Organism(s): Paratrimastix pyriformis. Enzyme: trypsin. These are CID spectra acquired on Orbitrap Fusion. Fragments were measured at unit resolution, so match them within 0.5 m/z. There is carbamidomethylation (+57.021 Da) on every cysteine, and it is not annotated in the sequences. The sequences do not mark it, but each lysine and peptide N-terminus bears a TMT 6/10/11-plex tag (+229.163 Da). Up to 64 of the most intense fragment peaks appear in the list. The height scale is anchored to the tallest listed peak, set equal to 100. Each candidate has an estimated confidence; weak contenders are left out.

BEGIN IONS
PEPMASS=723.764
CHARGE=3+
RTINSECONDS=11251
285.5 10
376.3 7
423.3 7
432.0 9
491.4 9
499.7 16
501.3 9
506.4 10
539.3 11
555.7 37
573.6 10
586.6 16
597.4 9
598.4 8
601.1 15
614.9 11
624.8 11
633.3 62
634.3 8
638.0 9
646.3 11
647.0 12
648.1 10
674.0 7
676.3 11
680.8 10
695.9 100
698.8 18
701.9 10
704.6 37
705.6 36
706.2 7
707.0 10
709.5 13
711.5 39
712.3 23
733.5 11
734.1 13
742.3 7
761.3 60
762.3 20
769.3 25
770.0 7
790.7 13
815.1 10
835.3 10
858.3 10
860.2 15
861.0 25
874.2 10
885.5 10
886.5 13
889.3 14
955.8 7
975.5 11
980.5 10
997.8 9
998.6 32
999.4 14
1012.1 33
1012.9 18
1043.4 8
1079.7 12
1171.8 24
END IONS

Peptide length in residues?
19 residues.

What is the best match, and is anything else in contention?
{"ATALIEGLPVTLGAPIYIQ": "99%"}

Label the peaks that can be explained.
y3 +YIQ = 423.3 | y5 +PI = 633.3 | y6 +A = 704.6 | y7 +G = 761.3 | y9 +TL = 975.5 | y11 +PV = 1171.8 | b7 = 885.5 | b8 +L = 998.6 | b13^2 = 733.5 | b14^2 +A = 769.3 | b16^2 +PI = 874.2 | b17^2 +Y = 955.8 | b18^2 +I = 1012.1 | b12-H2O^2 = 695.9 | y5 iso1 = 634.3 | y7 iso1 = 762.3

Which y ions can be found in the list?
y3, y5, y6, y7, y9 and y11.

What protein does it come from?
DUF541 domain-containing protein (PAPYR_2589, A0ABQ8UTR7), residues 166 to 184.